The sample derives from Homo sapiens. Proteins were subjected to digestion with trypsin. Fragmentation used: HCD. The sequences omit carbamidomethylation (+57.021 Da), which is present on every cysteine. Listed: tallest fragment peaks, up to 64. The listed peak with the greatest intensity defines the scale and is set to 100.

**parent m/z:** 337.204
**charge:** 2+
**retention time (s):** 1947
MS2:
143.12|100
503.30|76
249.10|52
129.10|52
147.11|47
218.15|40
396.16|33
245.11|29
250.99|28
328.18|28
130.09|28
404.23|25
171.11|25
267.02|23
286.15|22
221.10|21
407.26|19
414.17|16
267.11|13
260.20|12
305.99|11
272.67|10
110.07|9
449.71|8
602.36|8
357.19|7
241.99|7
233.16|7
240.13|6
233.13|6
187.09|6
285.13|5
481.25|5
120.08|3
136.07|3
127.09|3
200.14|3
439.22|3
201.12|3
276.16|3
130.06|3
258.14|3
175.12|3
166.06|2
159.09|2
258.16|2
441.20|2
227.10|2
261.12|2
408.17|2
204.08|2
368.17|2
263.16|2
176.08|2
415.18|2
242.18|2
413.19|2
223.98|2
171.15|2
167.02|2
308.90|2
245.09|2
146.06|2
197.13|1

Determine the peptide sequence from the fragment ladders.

With m/z 337.204 and charge 2+, the precursor has a neutral mass of 672.393 Da.

y series, read from the C-terminus, beginning at water plus a proton (19.018):
y1 147.11: +128.09 = K
y2 218.15: +71.04 = A
y3 404.23: +186.08 = W
y4 503.30: +99.07 = V
y5 602.36: +99.06 = V
Taking the last y ion from MH+ leaves 71.04 = A

The peptide matched here is AVVWAK; its mass is calculated as 672.396 Da.

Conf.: 98%
Assignments:
| m/z | ion |
|---|---|
| 129.10 | y1-18 |
| 130.09 | y1-17 |
| 143.12 | a2 |
| 147.11 | y1 |
| 159.09 | immonium W |
| 171.11 | b2 |
| 200.14 | y2-18 |
| 201.12 | y2-17 |
| 218.15 | y2 |
| 242.18 | a3 |
| 286.15 | internal VW |
| 357.19 | internal VWA |
| 404.23 | y3 |
| 503.30 | y4 |
| 602.36 | y5 |